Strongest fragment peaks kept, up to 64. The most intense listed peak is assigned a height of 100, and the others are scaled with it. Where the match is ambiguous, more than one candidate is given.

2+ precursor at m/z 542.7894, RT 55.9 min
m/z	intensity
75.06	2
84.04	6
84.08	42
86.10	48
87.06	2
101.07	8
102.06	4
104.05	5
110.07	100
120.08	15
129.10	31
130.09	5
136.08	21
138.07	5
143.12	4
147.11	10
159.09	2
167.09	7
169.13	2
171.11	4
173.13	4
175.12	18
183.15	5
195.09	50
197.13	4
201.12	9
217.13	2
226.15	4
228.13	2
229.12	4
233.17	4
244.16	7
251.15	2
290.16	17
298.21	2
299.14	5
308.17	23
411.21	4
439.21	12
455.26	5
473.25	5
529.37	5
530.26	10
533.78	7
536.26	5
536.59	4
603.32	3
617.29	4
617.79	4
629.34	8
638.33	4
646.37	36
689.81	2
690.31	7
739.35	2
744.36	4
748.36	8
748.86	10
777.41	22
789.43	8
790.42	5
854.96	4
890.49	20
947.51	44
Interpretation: HGLMPFNLR
Assignment confidence: 0.99
Modifications: none
Molecular formula: C49H77N15O11S
Calculated monoisotopic mass: 1083.5648 Da
Precursor mass error: -0.5 ppm
Bond coverage: 6 of 8
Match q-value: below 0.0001
Observed mass: 1083.564 Da
Order taken from the database: F6-L8
Identified fragments:
Imm-L/I 86.10
Imm-N 87.06
Imm-M 104.05
Imm-H 110.07
Imm-F 120.08
int. GL-CO 143.12
a2+ 167.09
int. GL 171.11
y1+ 175.12
b2+ 195.09
int. NL 228.13
b3-H2O+ 290.16
b3+ 308.17
a4+ 411.21
b4+ 439.21
p-H2O++ 533.78
b5+ 536.26
y5-NH3+ 629.34
y5+ 646.37
y6+ 777.41
y7+ 890.49
y8+ 947.51

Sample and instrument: The sample was taken from Nasonia vitripennis. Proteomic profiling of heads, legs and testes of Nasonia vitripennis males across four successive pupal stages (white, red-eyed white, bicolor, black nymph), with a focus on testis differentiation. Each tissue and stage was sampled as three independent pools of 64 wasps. The protease here was trypsin. These spectra were measured on Q Exactive HF.